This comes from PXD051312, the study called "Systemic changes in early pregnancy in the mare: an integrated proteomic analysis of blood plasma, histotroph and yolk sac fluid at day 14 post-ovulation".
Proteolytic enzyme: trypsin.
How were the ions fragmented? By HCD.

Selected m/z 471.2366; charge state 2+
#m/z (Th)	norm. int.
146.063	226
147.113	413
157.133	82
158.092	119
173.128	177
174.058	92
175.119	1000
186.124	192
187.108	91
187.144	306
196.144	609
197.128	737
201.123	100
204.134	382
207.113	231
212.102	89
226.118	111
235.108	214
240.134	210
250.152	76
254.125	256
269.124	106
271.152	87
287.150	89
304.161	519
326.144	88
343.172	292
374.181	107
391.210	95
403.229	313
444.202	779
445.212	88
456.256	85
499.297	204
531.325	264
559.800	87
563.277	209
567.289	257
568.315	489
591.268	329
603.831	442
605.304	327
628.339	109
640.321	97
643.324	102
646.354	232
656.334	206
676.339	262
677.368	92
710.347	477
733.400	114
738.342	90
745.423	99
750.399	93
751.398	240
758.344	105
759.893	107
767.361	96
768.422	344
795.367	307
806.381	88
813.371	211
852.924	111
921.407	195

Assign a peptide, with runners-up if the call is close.
1. [+42.0106]-MNRFFGK (almost certain, 99%)

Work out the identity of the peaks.
a1+ (146.063), y1+ (147.113), b1+ (174.058), y2-H2O+ (186.124), y2-NH3+ (187.108), y2+ (204.134), b3+ (444.202), a4+ (563.277), b4+ (591.268), a5+ (710.347), b5+ (738.342), y6-NH3+ (751.398), a6+ (767.361), y6+ (768.422), b6+ (795.367)